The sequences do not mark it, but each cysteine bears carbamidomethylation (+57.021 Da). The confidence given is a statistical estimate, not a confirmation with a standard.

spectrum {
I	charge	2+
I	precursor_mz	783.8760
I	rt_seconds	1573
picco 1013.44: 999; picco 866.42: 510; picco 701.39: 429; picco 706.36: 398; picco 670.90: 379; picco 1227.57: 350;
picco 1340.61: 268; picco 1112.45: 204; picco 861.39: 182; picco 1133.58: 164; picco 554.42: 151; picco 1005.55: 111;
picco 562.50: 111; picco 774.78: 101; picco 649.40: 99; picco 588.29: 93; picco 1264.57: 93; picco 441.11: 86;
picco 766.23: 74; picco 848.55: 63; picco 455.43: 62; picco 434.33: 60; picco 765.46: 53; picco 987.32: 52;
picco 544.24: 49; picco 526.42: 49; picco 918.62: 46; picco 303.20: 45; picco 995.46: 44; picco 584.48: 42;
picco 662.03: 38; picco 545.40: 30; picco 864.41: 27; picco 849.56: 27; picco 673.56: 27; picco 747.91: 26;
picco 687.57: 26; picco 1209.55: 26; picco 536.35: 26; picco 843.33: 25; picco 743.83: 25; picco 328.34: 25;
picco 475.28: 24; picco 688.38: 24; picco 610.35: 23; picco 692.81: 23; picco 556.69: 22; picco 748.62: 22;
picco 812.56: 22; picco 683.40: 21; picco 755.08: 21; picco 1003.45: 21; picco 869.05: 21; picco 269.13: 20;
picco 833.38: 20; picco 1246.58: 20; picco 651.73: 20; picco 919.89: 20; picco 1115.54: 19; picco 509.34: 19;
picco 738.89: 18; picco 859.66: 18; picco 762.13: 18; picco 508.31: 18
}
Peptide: LILDVFCGSQMHF
Chance of being right: 99%
Lower-ranked matches: nothing close
PTMs: only the fixed ones
Formula: C71H107N17O19S2
Share of listed intensity explained: 82%
Bonds covered: 10 of 12
Source protein: Glucose-6-phosphate 1-dehydrogenase (G6PD, P11413)
Position in protein: 440-452
Species: Homo sapiens
Observed mass: 1565.737 Da
Cleavage: one end was not made by the enzyme
Order not shown by the fragments: H12-F13
Ion assignments:
| m/z | ion |
|---|---|
| 303.20 | y2 |
| 434.33 | y3 |
| 455.43 | b4 |
| 526.42 | a5 |
| 536.35 | b5-H2O |
| 544.24 | y4-H2O |
| 554.42 | b5 |
| 562.50 | y4 |
| 649.40 | y5 |
| 670.90 | y11^2 |
| 673.56 | a6 |
| 683.40 | b6-H2O |
| 701.39 | b6 |
| 706.36 | y6 |
| 774.78 | precursor-H2O^2 |
| 861.39 | b7 |
| 866.42 | y7 |
| 918.62 | b8 |
| 995.46 | y8-H2O |
| 1005.55 | b9 |
| 1013.44 | y8 |
| 1112.45 | y9 |
| 1115.54 | b10-H2O |
| 1133.58 | b10 |
| 1209.55 | y10-H2O |
| 1227.57 | y10 |
| 1246.58 | b11-H2O |
| 1264.57 | b11 |
| 1340.61 | y11 |

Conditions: The sample was taken from Homo sapiens. Sample conditions: strain: HEK293T; material: Flag-immunopurified G6PD from cells; genotype: G6PD site-specific acetyl-lysine K432; extract: in-gel trypsin digest of G6PD band. Digestion of the proteins employed trypsin. Instrument and fragmentation method: LTQ Orbitrap, CID. Fragment tolerance: 0.5 m/z.